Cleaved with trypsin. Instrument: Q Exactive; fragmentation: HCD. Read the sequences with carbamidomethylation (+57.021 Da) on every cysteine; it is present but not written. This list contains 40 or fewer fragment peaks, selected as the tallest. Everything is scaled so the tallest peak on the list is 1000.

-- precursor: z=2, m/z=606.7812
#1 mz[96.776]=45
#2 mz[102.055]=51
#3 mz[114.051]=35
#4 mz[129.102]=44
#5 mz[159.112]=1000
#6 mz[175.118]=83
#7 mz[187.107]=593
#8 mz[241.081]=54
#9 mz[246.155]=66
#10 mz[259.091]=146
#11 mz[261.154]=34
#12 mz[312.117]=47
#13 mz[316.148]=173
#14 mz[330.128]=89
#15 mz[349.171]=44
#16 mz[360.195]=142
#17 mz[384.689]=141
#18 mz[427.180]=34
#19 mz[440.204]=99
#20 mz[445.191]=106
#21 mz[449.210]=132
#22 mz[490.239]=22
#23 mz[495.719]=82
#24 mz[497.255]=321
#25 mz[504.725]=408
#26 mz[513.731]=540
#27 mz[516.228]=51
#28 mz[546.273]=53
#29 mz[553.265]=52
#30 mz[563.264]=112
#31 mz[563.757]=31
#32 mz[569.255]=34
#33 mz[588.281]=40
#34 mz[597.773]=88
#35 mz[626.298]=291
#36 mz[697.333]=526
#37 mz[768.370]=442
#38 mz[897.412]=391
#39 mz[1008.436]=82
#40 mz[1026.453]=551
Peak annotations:
- 102.055: imm E
- 159.112: a2+
- 175.118: y1+
- 187.107: b2+
- 241.081: internal EE-H2O
- 246.155: y2+
- 259.091: internal EE
- 312.117: internal EEA-H2O
- 316.148: b3+
- 330.128: internal EEA
- 349.171: y6++
- 360.195: y3+
- 384.689: y7++
- 440.204: y8-H2O++
- 445.191: b4+
- 449.210: y8++
- 497.255: y4+
- 504.725: y9-H2O++
- 513.731: y9++
- 516.228: b5+
- 563.264: y10++
- 569.255: b6-H2O+
- 597.773: p-H2O++
- 626.298: y5+
- 697.333: y6+
- 768.370: y7+
- 897.412: y8+
- 1008.436: y9-H2O+
- 1026.453: y9+
Candidate peptides:
* SVEEAAEHNAR (0.99)
Mods: none | Molecular formula: C48H77N17O20 | Theoretical neutral mass: 1211.5531 Da | Error: -4.3 ppm | Intensity explained: 94% | Bond coverage: 10 of 10